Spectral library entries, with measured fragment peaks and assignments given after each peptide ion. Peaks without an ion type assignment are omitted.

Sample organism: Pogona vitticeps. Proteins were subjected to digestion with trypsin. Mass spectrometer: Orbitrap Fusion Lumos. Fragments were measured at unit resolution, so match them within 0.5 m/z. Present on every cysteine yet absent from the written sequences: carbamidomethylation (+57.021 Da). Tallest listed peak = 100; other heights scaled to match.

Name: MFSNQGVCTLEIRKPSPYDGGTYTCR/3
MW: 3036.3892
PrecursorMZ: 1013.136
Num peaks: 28
251.09 13 a2
279.12 7 b2
608.30 5 b5
648.32 3 b6-NH3
747.30 5 b7-NH3
751.54 3 y13++
814.46 28 y7
847.68 10 y22-H2O+++
853.43 8 y22+++
886.10 22 y15++
891.45 8 y23+++
920.82 32 y24+++
929.54 6 y8
950.70 17 y16++
973.64 7 b17++
1057.70 20 y18++
1092.49 4 y9
1112.73 9 b19++
1137.79 76 y19++
1187.43 27 y20++
1189.52 5 y10
1206.75 9 y21-H2O++
1215.81 100 y21++
1279.88 26 y22++
1336.90 23 y23++
1380.44 55 y24++ or b12
1453.58 7 y25++
1501.67 4 y13
Conf.: firm

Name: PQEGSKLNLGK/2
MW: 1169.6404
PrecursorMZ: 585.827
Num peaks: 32
186.29 2 y2-H2O
198.33 9 a2
204.33 13 y2
226.28 32 b2
317.41 6 y3
355.37 14 b3
412.37 3 b4
431.41 9 y4
473.39 2 y9++
537.65 24 y10++
544.52 9 y5
627.36 4 b6
672.52 5 y6
722.46 6 b7-H2O
740.49 6 b7
742.46 7 y7-NH3
759.60 6 y7
798.53 3 y8-H2O
799.55 7 y8-NH3
816.57 41 y8
836.53 3 b8-H2O
854.51 9 b8
927.57 21 y9-H2O
928.50 3 y9-H2O iso1
939.59 3 a9
945.61 100 y9
950.54 3 b9-NH3
967.58 14 b9
1007.58 2 b10-NH3
1024.59 9 b10
1056.58 21 y10-NH3
1073.63 20 y10
Conf.: firm